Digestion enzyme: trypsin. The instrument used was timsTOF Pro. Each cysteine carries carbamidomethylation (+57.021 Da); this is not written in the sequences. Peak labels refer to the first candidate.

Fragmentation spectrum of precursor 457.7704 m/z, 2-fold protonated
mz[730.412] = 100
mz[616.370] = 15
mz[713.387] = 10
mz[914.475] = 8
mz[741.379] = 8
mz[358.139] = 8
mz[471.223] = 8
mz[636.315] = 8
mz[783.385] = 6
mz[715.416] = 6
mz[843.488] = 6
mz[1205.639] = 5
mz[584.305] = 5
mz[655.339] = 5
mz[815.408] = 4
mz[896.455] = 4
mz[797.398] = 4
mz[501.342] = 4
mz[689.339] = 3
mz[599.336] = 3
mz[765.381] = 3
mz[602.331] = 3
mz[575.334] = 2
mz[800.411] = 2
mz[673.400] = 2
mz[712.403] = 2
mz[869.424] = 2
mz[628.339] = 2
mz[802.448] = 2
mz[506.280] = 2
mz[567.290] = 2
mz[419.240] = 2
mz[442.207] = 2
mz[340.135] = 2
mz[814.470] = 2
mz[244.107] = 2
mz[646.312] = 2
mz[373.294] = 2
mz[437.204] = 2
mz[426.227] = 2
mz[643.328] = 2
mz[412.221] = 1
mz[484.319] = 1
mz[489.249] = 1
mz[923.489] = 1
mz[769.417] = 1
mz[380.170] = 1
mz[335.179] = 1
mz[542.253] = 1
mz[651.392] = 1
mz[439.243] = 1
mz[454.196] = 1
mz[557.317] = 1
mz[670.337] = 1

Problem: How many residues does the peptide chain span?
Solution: Residue count: 8.

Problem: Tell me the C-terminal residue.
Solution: K = lysine.

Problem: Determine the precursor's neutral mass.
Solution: That works out to 913.526 Da: (m/z − 1.00728) × 2.

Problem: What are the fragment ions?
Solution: 501.342 = y_4 | 616.370 = y_5 +D | 730.412 = y_6 +N | 843.488 = y_7 +I | 542.253 = b_5 | 655.339 = b_6 +I | 484.319 = y_4-NH3 | 599.336 = y_5-NH3 | 712.403 = y_6-H2O | 713.387 = y_6-NH3 | 471.223 = internal INDQ

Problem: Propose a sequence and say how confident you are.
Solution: AINDQILK - 99%

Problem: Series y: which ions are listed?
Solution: y4, y5, y6 and y7.